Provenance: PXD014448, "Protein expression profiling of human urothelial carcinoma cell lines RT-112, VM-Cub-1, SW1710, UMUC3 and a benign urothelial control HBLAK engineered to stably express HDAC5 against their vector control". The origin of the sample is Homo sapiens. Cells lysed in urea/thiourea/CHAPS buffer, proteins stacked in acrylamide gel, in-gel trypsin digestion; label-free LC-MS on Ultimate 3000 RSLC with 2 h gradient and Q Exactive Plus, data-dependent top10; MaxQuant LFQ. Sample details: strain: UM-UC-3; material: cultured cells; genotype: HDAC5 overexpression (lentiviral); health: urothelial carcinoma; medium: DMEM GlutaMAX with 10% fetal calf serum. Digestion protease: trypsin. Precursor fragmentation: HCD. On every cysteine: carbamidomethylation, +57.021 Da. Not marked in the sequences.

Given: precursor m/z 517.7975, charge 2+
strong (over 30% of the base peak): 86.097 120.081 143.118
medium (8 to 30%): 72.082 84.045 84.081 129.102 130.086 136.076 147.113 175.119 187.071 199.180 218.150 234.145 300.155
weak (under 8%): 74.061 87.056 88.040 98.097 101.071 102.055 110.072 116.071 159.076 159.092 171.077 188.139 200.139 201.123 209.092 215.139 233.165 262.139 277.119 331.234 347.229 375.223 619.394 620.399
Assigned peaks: nothing assigned
Interpretation: no peptide assigned